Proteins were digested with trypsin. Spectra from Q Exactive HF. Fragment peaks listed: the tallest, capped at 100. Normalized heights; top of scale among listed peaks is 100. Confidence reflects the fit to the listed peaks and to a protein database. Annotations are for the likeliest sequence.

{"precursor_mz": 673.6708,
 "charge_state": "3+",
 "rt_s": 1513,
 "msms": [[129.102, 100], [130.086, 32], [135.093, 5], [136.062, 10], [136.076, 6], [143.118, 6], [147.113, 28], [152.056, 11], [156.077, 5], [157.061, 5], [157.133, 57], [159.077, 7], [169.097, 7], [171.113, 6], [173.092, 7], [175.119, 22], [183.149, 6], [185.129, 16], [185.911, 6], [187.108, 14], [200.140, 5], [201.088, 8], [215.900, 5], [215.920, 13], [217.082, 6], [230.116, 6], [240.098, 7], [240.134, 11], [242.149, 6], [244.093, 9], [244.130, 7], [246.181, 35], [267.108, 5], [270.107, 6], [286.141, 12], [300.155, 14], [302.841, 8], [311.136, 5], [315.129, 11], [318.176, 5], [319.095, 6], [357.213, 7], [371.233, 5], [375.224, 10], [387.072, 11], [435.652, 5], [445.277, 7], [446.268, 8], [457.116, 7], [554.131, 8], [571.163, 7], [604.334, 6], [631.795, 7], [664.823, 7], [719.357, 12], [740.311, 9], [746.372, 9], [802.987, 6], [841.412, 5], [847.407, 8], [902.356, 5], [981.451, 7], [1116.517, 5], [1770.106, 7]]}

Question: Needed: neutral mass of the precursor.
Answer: 2017.991 Da, found by subtracting 1.00728 from the m/z and multiplying the difference by 3.

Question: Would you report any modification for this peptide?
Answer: No, nothing to report.

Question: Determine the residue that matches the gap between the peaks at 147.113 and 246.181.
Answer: The observed gap, 99.068, agrees with the residue mass of valine (V), 99.068.

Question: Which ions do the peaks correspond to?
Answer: y(1) = 147.113 | y(2) = 246.181 | y(3) = 375.224 | y(6) = 604.334 | y(7) = 719.357 | y(8) = 847.407 | b(2) = 185.129 | b(3) = 242.149 | y(1)-H2O = 129.102 | y(1)-NH3 = 130.086 | y(3)-H2O = 357.213 | y(11)-H2O = 1116.517 | a(2) = 157.133 | int SAA = 230.116 | int LGE = 300.155

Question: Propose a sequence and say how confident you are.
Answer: ALGEKRETASEQDSAAEVK, probability 99%

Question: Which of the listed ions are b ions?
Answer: b2 and b3.

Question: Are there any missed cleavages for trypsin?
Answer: 2 (after K5 and R6).

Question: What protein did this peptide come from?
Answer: Eukaryotic translation initiation factor 4E type 2 (Aud_006494, A0A8E0QRE3, Aspergillus udagawae), residues 105 to 123 (other genes whose proteins hold it: 3).

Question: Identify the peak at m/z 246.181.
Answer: For m/z 246.181, the assignment is y(2): the last 2 residues (VK), charge 1+.